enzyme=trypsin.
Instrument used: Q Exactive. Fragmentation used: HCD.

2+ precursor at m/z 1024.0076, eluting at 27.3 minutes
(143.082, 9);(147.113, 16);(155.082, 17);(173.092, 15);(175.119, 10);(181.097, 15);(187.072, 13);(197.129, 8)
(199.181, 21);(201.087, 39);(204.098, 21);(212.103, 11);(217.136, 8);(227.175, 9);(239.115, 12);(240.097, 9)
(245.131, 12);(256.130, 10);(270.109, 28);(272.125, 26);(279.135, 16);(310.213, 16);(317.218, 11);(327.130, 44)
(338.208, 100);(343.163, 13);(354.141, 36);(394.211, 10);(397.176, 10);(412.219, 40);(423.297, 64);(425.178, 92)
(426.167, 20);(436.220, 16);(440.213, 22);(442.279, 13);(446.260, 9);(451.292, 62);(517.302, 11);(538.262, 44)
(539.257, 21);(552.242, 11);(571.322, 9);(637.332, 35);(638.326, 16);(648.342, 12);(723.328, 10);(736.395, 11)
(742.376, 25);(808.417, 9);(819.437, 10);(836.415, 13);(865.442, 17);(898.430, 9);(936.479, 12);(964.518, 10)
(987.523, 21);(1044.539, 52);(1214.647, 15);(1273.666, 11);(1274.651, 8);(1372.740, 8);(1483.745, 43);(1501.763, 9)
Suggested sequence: (pyro)-QQNALVSLIAHDVEAAAEAN, probability 90%
Modified residues: cyclisation to pyroglutamate on the N-terminus
Precursor mass error: -0.6 ppm
Intensity explained: 29%
Cleavages seen: 8 of 19
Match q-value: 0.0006
Order not fixed by the main ion series: Q1-Q2, S7-D12, V13-E14, A15-E18, A19-N20
Fragment annotation: y(2)-NH3 at 187.07; y(2) at 204.10; a(2) at 212.10; b(2) at 240.10; int(EAA) at 272.13; int(EAAA) at 343.16; b(3) at 354.14; b(4) at 425.18; b(5) at 538.26; b(6) at 637.33; b(14)-H2O++ at 742.38; b(8)-H2O at 819.44; b(12) at 1273.67; b(14)-H2O at 1483.75; b(14) at 1501.76